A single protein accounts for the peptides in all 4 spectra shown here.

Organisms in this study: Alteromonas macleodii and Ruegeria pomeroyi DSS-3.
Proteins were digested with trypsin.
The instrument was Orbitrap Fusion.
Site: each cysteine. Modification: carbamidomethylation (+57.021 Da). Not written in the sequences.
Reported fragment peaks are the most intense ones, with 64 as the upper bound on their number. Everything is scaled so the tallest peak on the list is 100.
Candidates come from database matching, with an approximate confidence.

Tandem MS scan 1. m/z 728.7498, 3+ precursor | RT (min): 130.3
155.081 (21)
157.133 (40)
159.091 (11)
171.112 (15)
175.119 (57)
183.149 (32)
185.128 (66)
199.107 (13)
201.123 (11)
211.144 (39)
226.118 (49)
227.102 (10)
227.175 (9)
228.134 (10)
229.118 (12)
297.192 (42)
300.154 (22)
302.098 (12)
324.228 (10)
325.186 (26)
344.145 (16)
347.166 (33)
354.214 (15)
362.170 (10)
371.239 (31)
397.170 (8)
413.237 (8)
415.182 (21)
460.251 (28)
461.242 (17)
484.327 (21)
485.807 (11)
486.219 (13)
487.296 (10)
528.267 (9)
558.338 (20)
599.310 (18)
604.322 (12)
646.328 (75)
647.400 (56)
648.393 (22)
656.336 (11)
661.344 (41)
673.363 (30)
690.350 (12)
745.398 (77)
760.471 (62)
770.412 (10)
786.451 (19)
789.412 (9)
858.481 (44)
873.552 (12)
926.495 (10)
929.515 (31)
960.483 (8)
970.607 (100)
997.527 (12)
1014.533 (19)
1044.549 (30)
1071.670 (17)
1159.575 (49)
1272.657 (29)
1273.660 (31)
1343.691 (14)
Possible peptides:
* GPAVPTYVTGAVTPLIYLPVR: confident, 99%
What each peak is: {"970.607": "y8", "760.471": "y6", "175.119": "y1", "226.118": "b3", "297.192": "a4", "371.239": "y3", "325.186": "b4", "484.327": "y4", "155.081": "b2", "1014.533": "b11", "461.242": "internal-VPTY", "354.214": "y3-17", "873.552": "y7", "485.807": "y8^2", "228.134": "internal-GAV", "362.170": "internal-PTY", "324.228": "internal-PLI"}

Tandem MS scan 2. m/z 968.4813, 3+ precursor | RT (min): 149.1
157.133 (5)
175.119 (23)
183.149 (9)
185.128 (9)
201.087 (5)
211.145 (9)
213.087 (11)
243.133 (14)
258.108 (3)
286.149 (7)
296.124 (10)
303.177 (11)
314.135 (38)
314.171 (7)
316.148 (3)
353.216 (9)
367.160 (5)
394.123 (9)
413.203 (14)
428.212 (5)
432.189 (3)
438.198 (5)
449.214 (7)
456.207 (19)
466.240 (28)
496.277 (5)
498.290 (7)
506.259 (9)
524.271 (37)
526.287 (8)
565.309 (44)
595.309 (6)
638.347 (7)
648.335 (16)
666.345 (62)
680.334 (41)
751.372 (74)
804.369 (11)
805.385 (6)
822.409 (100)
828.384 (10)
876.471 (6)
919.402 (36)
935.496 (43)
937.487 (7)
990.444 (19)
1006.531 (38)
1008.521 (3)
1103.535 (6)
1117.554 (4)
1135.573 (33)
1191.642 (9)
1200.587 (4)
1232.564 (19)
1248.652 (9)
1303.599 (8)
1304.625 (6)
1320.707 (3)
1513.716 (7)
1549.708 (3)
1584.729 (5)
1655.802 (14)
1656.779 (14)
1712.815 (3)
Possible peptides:
* AAPDTPIPLSDIYDDALEALAADVYQR: confident, 99%
What each peak is: {"822.409": "y7", "751.372": "y6", "666.345": "b7", "565.309": "y4", "935.496": "y8", "680.334": "y5", "314.135": "internal-PDT", "1006.531": "y9", "524.271": "internal-PDTPI", "1135.573": "y10", "466.240": "y3", "175.119": "y1", "456.207": "b5", "648.335": "b7-18", "413.203": "internal-PLSD", "243.133": "internal-LE", "213.087": "internal-PD", "303.177": "y2", "296.124": "internal-PDT-18", "183.149": "internal-PI-28", "185.128": "internal-AL", "394.123": "internal-YDD", "1248.652": "y11", "211.145": "internal-PI", "526.287": "internal-PLSDI", "286.149": "y2-17", "314.171": "internal-ALE", "449.214": "y3-17", "638.347": "a7", "805.385": "y7-17", "1584.729": "b15", "438.198": "b5-18", "428.212": "a5", "157.133": "internal-AL-28", "201.087": "internal-EA", "1117.554": "y10-18", "316.148": "internal-LSD", "258.108": "internal-AAD", "1712.815": "y15"}

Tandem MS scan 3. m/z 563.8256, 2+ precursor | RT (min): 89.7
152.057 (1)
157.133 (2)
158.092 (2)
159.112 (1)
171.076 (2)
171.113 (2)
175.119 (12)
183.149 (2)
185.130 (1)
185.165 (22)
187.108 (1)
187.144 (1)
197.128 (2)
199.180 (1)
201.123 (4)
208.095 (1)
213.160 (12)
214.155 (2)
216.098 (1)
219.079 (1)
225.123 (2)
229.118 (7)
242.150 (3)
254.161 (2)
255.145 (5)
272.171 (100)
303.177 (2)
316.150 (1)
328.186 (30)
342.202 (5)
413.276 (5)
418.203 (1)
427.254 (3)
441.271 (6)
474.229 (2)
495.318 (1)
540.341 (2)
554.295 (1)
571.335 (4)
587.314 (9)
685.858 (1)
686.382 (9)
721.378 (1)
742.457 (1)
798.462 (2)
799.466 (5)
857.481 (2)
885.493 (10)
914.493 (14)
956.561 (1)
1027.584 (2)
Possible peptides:
* VLDLVLSDPR: confident, 99%
What each peak is: {"272.171": "y2", "328.186": "b3", "185.165": "a2", "914.493": "y8", "213.160": "b2", "175.119": "y1", "587.314": "y5", "686.382": "y6", "229.118": "internal-LD", "441.271": "b4", "799.466": "y7", "255.145": "y2-17", "342.202": "internal-LDL", "413.276": "a4", "201.123": "internal-LS", "474.229": "y4", "254.161": "y2-18", "158.092": "y1-17", "1027.584": "y9", "540.341": "b5", "316.150": "internal-LSD"}

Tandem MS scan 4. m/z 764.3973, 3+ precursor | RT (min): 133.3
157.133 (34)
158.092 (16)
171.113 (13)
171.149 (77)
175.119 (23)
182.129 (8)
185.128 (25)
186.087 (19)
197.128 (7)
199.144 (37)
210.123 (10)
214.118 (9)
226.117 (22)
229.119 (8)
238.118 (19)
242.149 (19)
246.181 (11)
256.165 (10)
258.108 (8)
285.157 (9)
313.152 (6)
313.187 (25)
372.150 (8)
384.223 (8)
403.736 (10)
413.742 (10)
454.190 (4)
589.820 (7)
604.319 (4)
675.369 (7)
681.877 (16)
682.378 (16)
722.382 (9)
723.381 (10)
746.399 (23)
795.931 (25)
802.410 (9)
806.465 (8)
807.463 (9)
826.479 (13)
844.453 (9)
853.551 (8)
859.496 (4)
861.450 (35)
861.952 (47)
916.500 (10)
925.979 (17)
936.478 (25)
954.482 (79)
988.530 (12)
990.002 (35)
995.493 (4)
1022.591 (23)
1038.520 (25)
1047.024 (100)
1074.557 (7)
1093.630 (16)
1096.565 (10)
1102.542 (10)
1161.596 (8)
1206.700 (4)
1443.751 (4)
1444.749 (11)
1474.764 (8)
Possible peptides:
* VVNAGEMVEALSGLDRFNLTR: confident, 99%
What each peak is: {"1047.024": "y19^2", "954.482": "y17^2", "171.149": "a2", "861.952": "y15^2 isotope", "199.144": "b2", "861.450": "y15^2", "990.002": "y18^2", "157.133": "internal-AL-28", "795.931": "y14^2", "1038.520": "y19-17^2", "185.128": "internal-AL", "313.187": "b3", "175.119": "y1", "746.399": "y13^2", "186.087": "internal-NA", "925.979": "y16^2", "682.378": "y12^2 isotope", "158.092": "y1-17", "681.877": "y12^2", "171.113": "internal-GL", "403.736": "y6^2", "1096.565": "y20^2", "285.157": "internal-VNA", "214.118": "internal-VN", "1474.764": "y13-17", "372.150": "internal-NAGE", "384.223": "b4", "1161.596": "y10-17", "806.465": "y6", "229.119": "internal-VE", "258.108": "internal-AGE", "1074.557": "y9-17", "589.820": "y10^2"}

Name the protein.
Nodulation protein NodH (SPO0034, Q5LWI6, Ruegeria pomeroyi).

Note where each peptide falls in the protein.
VLDLVLSDPR (90-99), VVNAGEMVEALSGLDRFNLTR (216-236), GPAVPTYVTGAVTPLIYLPVR (245-265), AAPDTPIPLSDIYDDALEALAADVYQR (438-464).

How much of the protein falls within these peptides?
The coverage comes to 79 of 479 residues, or 16%.